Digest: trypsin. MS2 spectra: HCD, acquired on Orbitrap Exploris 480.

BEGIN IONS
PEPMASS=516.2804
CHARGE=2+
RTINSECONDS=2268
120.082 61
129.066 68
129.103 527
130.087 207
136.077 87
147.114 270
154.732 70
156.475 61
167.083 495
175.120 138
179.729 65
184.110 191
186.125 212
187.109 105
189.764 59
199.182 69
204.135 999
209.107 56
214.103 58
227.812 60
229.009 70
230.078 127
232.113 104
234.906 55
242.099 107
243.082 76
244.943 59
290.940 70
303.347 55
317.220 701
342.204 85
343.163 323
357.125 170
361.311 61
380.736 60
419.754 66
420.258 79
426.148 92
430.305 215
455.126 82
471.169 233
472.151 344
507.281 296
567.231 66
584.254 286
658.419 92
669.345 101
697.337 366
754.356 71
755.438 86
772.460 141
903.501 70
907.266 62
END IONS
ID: QMNDLIIGK
Posterior probability: 99%
Mods: none
Formula: C44H78N12O14S
Calculated mass: 1030.5481 Da
Cleavages seen: 7 of 8
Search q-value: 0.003
Termini: one end was not made by the enzyme
Residues the ladder does not order: D4-L5
Ions assigned: 147.114 = y1; 204.135 = y2; 317.220 = y3; 430.305 = y4; 658.419 = y6; 772.460 = y7; 903.501 = y8; 129.103 = y1-H2O; 130.087 = y1-NH3; 186.125 = y2-H2O; 187.109 = y2-NH3; 755.438 = y7-NH3; 242.099 = b2-H2O; 243.082 = b2-NH3; 357.125 = b3-NH3; 471.169 = b4-H2O; 472.151 = b4-NH3; 584.254 = b5-H2O; 697.337 = b6-H2O; 232.113 = a2; 507.281 = precursor-H2O++; 230.078 = internal-ND; 342.204 = internal-DLI; 343.163 = internal-NDL